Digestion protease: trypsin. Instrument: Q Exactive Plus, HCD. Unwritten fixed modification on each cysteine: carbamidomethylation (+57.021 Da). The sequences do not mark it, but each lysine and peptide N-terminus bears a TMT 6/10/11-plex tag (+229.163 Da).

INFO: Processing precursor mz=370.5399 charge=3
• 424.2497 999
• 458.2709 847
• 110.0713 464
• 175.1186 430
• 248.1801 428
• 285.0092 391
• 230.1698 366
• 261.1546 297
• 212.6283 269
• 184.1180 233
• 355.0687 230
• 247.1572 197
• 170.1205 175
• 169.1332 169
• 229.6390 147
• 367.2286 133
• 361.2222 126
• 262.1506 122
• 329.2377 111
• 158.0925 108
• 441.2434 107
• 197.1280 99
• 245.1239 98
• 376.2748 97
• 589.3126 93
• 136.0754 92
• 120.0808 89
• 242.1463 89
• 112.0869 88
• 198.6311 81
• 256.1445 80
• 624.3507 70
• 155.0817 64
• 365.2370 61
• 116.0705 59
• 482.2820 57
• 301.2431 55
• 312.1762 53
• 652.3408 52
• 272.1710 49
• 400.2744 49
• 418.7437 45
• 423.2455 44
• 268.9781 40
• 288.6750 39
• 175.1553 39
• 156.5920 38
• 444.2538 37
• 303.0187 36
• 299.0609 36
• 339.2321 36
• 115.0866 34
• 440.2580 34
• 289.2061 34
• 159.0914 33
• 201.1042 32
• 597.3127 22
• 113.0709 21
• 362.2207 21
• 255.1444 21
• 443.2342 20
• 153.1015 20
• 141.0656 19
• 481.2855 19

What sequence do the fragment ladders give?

Converting the precursor at m/z 370.5399 (3+) to neutral mass gives 1108.598 Da.

y ions in order from the C-terminus, measured from water plus a proton (19.018):
y1 175.1186: +156.1008 = R
y2 262.1506: +87.0320 = S
y3 361.2222: +99.0716 = V
y4 458.2709: +97.0487 = P
y5 589.3126: +131.0417 = M
From the last y ion up to MH+: 520.29 = a gap that could be Q + Y, after taking off the terminal +229.16

b ladder, starting at 1.007 for a proton, read from the N-terminus:
b1 367.2286: +366.2213 = H with the terminal +229.16
b2 424.2497: +57.0211 = G
b4 652.3408: +228.0911 = a gap that could be D + L/I, or E + V, or M + P, or N + N

The complement of y 589.3126 lies 97.05 from b 424.2497: P

Peptide match HGPMPVSR; calc. mass 1108.601 Da.

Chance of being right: 99%
Matched peaks: 110.0713 Imm-H, 112.0869 Imm-R-NH3, 155.0817 int(GP), 158.0925 y1-NH3, 169.1332 int(PV-CO), 175.1186 y1, 184.1180 b1++, 197.1280 int(PV), 212.6283 b2++, 229.6390 y4++, 230.1698 cleaved tag, 245.1239 y2-NH3, 261.1546 b3++, 262.1506 y2, 339.2321 a1, 361.2222 y3, 367.2286 b1, 424.2497 b2, 440.2580 y4-H2O, 441.2434 y4-NH3, 458.2709 y4, 589.3126 y5, 624.3507 a4, 652.3408 b4